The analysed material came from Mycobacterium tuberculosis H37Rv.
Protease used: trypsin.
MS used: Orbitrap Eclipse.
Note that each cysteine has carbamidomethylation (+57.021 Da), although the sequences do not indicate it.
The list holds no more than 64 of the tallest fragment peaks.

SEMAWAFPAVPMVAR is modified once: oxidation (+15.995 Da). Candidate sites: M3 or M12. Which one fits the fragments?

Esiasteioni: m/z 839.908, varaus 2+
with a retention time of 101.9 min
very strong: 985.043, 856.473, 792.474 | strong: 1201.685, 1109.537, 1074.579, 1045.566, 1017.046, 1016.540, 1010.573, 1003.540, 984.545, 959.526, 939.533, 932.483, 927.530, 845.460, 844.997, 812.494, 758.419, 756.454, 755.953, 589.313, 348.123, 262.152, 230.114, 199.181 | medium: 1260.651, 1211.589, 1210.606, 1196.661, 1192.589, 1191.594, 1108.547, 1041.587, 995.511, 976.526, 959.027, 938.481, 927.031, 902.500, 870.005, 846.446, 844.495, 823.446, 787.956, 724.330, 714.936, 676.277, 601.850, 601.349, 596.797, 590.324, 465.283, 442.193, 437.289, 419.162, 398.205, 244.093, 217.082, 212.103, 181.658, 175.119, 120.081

The site of modification is M12; the peptide is SEMAWAFPAVPM[Oxidation]VAR. A fit to y8+ at 856.473, y9+ at 1003.540 and y10+ at 1074.579 is obtained with M12 and not with M3.

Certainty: 0.99
Identified fragments: 856.473 [y8+], 792.474 [y8-CH4SO+], 1003.540 [y9+], 1074.579 [y10+], 1010.573 [y10-CH4SO+], 589.313 [y5+], 348.123 [b3+], 120.081 [F immonium], 217.082 [b2+], 1260.651 [y11+], 175.119 [y1+], 419.162 [b4+], 676.277 [b6+], 1196.661 [y11-CH4SO+]